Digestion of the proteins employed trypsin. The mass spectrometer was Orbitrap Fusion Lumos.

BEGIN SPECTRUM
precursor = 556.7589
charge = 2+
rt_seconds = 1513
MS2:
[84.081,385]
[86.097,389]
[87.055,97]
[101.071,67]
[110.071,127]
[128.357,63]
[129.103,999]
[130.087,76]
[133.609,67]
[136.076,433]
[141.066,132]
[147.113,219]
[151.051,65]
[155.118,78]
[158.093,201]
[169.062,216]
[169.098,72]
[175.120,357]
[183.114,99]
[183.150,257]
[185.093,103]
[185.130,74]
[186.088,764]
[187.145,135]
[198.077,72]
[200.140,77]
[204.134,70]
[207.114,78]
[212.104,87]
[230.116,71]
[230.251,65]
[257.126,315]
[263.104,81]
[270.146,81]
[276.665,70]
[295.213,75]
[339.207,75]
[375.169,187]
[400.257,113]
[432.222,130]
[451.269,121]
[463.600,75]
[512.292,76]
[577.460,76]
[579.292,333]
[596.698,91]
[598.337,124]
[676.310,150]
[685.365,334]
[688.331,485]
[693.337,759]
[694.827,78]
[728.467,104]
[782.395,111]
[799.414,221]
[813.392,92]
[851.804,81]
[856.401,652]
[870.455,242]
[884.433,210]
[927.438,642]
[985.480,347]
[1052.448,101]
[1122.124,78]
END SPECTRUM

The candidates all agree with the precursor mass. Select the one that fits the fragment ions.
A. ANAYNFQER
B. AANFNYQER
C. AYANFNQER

Option A, ANAYNFQER. How many b and y ions match? 8 for A, 4 for B and 3 for C.

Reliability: 99%
Labelled peaks:
87.055 N immonium
101.071 Q immonium
136.076 Y immonium
158.093 a2
169.062 b2-NH3
175.120 y1
186.088 b2
257.126 b3
432.222 y3
579.292 y4
676.310 y5-NH3
693.337 y5
856.401 y6
927.438 y7